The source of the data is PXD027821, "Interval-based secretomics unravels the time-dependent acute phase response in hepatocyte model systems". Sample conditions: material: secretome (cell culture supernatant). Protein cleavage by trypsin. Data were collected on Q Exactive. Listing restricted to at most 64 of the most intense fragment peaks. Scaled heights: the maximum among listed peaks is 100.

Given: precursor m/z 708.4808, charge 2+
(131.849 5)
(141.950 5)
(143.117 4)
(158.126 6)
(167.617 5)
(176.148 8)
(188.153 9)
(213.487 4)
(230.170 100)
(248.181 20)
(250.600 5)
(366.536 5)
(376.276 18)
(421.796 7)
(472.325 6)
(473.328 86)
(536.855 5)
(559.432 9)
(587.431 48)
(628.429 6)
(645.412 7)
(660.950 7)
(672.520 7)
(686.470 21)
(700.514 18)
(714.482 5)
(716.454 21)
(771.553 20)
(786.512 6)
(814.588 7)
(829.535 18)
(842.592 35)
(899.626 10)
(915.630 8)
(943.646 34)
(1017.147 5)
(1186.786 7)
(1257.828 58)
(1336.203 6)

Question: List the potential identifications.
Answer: [TMT6plex]-K[TMT6plex]LAATPK[TMT6plex] - 99%

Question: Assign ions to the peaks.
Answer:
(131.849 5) ?
(141.950 5) ?
(143.117 4) ?
(158.126 6) ?
(167.617 5) ?
(176.148 8) ?
(188.153 9) ?
(213.487 4) ?
(230.170 100) cleaved tag
(248.181 20) ?
(250.600 5) ?
(366.536 5) ?
(376.276 18) y1
(421.796 7) b4++
(472.325 6) b5++
(473.328 86) y2
(536.855 5) ?
(559.432 9) a1
(587.431 48) b1
(628.429 6) ?
(645.412 7) y4
(660.950 7) ?
(672.520 7) a2
(686.470 21) ?
(700.514 18) b2
(714.482 5) ?
(716.454 21) y5
(771.553 20) b3
(786.512 6) ?
(814.588 7) ?
(829.535 18) y6
(842.592 35) b4
(899.626 10) ?
(915.630 8) ?
(943.646 34) b5
(1017.147 5) ?
(1186.786 7) ?
(1257.828 58) ?
(1336.203 6) ?

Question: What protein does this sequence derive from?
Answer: Histone H1.0 (H1-0, P07305), residues 149 to 155.

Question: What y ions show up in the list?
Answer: y1, y2, y4, y5 and y6.

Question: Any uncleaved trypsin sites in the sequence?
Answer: No cut occurred after K1, so the count is 1.